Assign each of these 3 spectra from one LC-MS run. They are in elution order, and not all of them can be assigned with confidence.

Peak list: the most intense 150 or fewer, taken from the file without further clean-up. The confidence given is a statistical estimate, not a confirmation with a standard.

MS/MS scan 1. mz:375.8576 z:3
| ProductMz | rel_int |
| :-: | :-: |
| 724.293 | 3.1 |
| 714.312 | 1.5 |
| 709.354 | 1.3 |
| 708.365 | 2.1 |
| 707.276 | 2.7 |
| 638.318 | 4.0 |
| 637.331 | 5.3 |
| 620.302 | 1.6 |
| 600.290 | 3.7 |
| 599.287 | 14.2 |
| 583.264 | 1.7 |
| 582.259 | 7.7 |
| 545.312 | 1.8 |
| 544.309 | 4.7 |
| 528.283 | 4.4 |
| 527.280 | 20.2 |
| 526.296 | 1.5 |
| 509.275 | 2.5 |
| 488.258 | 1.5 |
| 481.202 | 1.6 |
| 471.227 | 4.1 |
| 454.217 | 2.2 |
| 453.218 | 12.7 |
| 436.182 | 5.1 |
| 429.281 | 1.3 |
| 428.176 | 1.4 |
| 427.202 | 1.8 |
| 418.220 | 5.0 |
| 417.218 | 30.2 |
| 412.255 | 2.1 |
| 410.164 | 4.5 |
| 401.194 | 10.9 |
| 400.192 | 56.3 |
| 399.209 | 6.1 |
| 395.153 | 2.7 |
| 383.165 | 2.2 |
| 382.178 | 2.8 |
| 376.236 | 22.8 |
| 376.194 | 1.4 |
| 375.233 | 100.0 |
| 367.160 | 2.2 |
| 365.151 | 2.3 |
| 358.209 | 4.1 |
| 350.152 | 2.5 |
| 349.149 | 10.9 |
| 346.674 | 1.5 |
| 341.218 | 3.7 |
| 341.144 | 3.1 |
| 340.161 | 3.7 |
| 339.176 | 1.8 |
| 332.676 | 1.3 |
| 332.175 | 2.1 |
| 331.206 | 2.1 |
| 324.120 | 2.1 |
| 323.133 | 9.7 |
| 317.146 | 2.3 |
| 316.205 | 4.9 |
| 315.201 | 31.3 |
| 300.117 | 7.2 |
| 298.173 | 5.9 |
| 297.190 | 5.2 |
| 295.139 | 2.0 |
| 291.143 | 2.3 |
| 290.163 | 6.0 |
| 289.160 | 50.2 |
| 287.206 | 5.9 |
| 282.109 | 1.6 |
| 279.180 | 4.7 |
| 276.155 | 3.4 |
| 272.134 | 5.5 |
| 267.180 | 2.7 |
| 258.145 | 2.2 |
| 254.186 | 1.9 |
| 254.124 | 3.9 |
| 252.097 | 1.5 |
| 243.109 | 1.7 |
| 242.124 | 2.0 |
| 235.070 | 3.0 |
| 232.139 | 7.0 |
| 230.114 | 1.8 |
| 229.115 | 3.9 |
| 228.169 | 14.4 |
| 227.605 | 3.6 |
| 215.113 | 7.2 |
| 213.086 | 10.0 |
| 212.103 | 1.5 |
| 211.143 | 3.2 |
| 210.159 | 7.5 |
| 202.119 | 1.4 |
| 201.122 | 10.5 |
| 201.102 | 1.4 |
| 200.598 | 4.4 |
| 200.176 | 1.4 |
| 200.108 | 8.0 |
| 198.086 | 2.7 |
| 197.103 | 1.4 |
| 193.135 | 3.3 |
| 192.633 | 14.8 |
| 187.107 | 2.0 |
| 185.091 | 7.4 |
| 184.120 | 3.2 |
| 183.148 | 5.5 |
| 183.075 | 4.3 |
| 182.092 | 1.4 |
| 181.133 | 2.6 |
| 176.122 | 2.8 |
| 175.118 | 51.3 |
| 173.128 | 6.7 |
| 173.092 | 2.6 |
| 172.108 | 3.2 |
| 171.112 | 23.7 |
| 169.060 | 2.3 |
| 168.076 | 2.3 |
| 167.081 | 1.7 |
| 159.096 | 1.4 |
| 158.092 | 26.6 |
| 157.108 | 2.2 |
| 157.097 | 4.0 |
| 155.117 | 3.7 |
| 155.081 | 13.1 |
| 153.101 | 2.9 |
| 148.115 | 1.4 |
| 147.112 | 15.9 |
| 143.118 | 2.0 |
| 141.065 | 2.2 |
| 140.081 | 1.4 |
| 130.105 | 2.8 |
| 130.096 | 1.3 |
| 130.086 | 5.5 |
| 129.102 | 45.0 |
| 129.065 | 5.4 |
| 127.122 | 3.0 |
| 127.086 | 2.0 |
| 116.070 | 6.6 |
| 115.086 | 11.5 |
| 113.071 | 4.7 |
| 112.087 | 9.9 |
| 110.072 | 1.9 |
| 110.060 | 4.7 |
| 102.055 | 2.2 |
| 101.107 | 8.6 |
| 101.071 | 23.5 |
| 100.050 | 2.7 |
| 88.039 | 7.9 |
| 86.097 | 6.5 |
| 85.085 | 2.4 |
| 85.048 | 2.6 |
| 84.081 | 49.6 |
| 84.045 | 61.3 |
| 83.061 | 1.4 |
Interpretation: KVSPDQAQ(-nh3)GGR
Estimated confidence: medium, 65%
Other candidates: KVSPDQ(-nh3)AQGGR [very low, 10%]; none of these [very low, 25%]
The peaks do not settle the modification site.
Labelled peaks, taking the likeliest candidate: imm(Q-NH3) (84.05), imm(K-NH3) (84.08), imm(Q-NH3) 13C (85.05), imm(K-NH3) 13C (85.09), imm(D) (88.04), imm(Q) (101.07), a1 (101.11), imm(R-NH3) (112.09), y1-H2O (157.11), y1-NH3 (158.09), y1-NH3 13C (159.10), y1 (175.12), y1 13C (176.12), a2 (200.18), y4++ (200.60), b2-H2O (210.16), b2-NH3 (211.14), y2-NH3 (215.11), y5-NH3++ (227.61), b2 (228.17), y2 (232.14), y3-NH3 (272.13), int(SPD-H2O) (282.11), a3 (287.21), y3 (289.16), y3 13C (290.16), b3-H2O (297.19), b3-NH3 (298.17), int(SPD) (300.12), b3 (315.20), b3 13C (316.21), int(PDQ) (341.14), y7-NH3++ (349.15), y4-NH3 (383.17), y4 (400.19), y4 13C (401.19), b4 (412.26), int(SPDQ) (428.18), y5 (471.23), b5 (527.28), b5 13C (528.28), y6-NH3 (582.26), y6-NH3 13C (583.26), y6 (599.29), y6 13C (600.29), b6-H2O (637.33), b7-H2O (708.37), b7-NH3 (709.35), y7 (714.31)

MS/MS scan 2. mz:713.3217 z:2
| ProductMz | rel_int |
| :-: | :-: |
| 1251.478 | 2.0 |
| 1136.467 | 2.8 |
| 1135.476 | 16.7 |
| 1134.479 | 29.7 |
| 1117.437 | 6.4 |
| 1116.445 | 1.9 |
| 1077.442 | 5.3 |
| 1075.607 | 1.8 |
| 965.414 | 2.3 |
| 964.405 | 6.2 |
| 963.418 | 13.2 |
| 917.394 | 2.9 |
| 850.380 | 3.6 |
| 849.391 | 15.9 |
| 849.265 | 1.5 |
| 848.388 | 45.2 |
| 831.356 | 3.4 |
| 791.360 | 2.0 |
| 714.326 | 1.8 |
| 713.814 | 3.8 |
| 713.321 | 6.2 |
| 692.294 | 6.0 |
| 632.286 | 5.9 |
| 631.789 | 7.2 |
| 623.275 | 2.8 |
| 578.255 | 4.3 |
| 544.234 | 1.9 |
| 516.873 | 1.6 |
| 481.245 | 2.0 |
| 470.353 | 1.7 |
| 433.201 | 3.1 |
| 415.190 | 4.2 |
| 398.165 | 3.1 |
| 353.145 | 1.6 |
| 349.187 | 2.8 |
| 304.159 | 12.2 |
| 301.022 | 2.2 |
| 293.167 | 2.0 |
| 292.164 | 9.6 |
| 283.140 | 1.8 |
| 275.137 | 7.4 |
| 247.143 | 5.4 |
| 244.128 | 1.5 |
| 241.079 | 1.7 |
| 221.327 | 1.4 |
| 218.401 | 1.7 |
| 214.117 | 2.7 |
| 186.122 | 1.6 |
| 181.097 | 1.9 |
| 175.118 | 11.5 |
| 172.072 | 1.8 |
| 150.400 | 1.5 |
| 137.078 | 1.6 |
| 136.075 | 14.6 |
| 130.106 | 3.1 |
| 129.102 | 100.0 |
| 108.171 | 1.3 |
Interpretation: YKGNN(deam)GVMQEER
Estimated confidence: high, 99%
Other candidates: none close
Labelled peaks: imm(Y) (136.08), imm(Y) 13C (137.08), int(GN) (172.07), y1 (175.12), int(KG) (186.12), b2-NH3 (275.14), b2 (292.16), b2 13C (293.17), y2 (304.16), b3 (349.19), y3-H2O (415.19), y3 (433.20), y4-NH3 (544.23), b5 (578.26), y11-NH3++ (623.28), y11++ (631.79), y11++ 13C (632.29), y5 (692.29), p++ (713.32), y6 (791.36), y7-NH3 (831.36), y7 (848.39), y7 13C (849.39), y8 (963.42), y10 (1134.48), y10 13C (1135.48)

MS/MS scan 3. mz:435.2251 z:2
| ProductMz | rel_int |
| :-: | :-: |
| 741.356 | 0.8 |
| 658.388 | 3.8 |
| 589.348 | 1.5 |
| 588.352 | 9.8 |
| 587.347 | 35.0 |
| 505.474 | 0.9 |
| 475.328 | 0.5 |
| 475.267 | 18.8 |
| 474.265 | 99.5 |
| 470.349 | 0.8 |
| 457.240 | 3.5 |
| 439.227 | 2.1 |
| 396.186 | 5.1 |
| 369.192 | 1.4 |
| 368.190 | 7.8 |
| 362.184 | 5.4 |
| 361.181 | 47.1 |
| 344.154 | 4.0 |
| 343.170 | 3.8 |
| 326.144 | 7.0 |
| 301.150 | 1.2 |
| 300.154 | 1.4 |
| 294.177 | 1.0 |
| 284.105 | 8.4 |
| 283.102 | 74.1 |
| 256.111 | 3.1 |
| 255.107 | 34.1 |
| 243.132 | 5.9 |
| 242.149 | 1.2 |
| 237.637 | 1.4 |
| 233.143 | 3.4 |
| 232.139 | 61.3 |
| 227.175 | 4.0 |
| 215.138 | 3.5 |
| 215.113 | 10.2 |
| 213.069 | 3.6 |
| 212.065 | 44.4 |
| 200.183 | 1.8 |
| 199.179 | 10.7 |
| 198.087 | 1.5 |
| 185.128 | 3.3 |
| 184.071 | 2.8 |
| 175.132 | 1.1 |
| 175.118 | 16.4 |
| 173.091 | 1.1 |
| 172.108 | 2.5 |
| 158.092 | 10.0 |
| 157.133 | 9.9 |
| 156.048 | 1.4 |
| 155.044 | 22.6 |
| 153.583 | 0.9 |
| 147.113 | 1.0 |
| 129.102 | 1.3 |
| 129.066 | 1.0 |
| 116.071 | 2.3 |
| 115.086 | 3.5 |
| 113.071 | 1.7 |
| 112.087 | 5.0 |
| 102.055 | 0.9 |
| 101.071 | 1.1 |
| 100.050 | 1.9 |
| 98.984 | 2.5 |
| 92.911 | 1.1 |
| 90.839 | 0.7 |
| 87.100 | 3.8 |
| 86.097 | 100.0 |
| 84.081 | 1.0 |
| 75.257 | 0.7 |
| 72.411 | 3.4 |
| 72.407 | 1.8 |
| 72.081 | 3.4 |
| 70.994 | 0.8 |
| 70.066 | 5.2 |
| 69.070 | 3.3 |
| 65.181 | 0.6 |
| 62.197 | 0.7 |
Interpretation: GN(-nh3)GAIIEGR
Estimated confidence: medium, 75%
Other candidates: none of these [very low, 25%]
Labelled peaks: imm(L/I) (86.10), imm(L/I) 13C (87.10), int(GA-CO) (101.07), imm(E) (102.06), imm(R-NH3) (112.09), int(GA) (129.07), b2 (155.04), b2 13C (156.05), int(AI-CO) (157.13), y1-NH3 (158.09), y1 (175.12), a3 (184.07), int(AI) (185.13), int(II-CO) (199.18), int(II-CO) 13C (200.18), b3 (212.07), b3 13C (213.07), y2-NH3 (215.11), int(IE-CO) (215.14), int(II) (227.18), y2 (232.14), y2 13C (233.14), y4++ (237.64), int(GAI) (242.15), int(IE) (243.13), a4 (255.11), a4 13C (256.11), b4 (283.10), b4 13C (284.11), y5++ (294.18), int(IEG) (300.15), y3-H2O (343.17), y3-NH3 (344.15), y3 (361.18), y3 13C (362.18), a5 (368.19), a5 13C (369.19), b5 (396.19), y4-NH3 (457.24), y4 (474.27), y4 13C (475.27), y5 (587.35), y5 13C (588.35), y6 (658.39)

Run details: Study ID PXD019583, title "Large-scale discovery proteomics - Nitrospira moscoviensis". Sample species: Nitrospira moscoviensis. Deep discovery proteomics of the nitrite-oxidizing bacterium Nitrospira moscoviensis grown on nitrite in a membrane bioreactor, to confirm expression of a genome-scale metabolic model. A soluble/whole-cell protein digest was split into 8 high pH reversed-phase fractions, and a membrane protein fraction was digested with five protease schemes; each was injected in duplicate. Enzyme: trypsin. Instrument of acquisition: Q Exactive.